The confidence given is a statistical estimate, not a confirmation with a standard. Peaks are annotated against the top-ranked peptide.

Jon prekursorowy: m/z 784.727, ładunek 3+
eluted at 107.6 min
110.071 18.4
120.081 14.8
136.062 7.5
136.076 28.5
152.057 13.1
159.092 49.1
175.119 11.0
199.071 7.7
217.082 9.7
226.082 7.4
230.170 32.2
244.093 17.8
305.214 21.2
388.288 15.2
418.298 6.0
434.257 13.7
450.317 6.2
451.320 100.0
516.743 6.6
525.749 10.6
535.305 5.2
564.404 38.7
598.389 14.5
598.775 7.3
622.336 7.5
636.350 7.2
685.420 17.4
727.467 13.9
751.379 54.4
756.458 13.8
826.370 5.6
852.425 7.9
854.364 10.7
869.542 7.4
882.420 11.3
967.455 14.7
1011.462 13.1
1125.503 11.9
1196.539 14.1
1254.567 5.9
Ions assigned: 451.32 is y1 +K[+304.2071]; 564.40 is y2 +L; 727.47 is y3 +Y; 434.26 is b1 +[+304.2071]-E; 622.34 is b3 +ST; 751.38 is b4 +E; 882.42 is b5 +M; 1011.46 is b6 +E; 1125.50 is b7 +N; 1196.54 is b8 +A; 226.08 is int. EN-H2O; 244.09 is int. EN; 136.08 is imm(Y); 159.09 is imm(W); 305.21 is cleaved tag
Proposed peptide: [+304.2071]-ESTEMENAWNEYLK[+304.2071]
Probability: 99%
Theoretical neutral mass: 2351.1601 Da
From protein: Pleckstrin homology domain-containing family A member 7 (PLEKHA7, Q6IQ23)
Residues: 767-780
Organism: Homo sapiens
Neutral mass: 2351.159 Da
Stretches of unproven order: S2-T3, W9-E11

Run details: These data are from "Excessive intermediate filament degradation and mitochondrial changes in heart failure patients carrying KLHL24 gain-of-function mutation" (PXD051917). Species: Homo sapiens. The study asks how a gain-of-function mutation in the ubiquitin ligase adaptor KLHL24 causes heart failure. It compares patient-derived induced pluripotent stem cell cardiomyocytes carrying the mutation with gene-repaired isogenic controls by TMT proteomics, and patient left ventricle tissue with control tissue by label-free proteomics. Cardiomyocytes were lysed in SDS, reduced, alkylated, digested with trypsin, labelled with TMTpro, pooled and split into 20 high-pH fractions. FFPE heart tissue was digested label-free. Both were run on nanoLC C18 with Orbitrap Exploris 480 DDA. Proteins were digested with trypsin. The instrument was Orbitrap Exploris 480, and the fragmentation method was HCD.